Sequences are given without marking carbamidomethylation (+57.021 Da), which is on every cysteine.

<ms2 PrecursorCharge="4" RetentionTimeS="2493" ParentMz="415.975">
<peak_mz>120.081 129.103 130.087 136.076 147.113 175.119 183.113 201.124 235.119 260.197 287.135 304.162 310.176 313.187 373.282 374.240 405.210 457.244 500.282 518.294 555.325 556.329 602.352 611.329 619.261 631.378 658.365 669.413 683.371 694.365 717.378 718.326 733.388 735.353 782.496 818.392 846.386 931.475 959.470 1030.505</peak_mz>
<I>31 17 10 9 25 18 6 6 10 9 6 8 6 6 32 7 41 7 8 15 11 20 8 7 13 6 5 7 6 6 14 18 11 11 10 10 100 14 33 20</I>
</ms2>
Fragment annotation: y1 +R at 175.119 | y2 +E at 304.162 | y3 +T at 405.210 | y4 +L at 518.294 | y5 +L at 631.378 | b6 at 619.261 | b7 +V at 718.326 | b8 +Q at 846.386 | b9 +I at 959.470 | b10 +A at 1030.505 | y2-NH3 at 287.135 | y4-H2O at 500.282 | a8 at 818.392 | a9 at 931.475 | internal-QIA at 313.187
Candidate: DTGHAHVQIALLTER (prob. 99%)
Formula: C71H117N23O23
Monoisotopic mass: 1659.8693 Da
Intensity explained: 52%
Bond coverage: 9 of 14
Source protein: Small ribosomal subunit protein uS15 (rpsO, A0A0B7GVZ7)
Protein positions: 21-35
Neutral mass: 1659.871 Da
Order not shown by the fragments: D1-H6

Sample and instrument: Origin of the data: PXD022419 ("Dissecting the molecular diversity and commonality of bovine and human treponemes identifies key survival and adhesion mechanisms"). The sample: organism: Treponema phagedenis; material: cell pellet. The enzyme used for digestion was trypsin. The measurements were made on Q Exactive.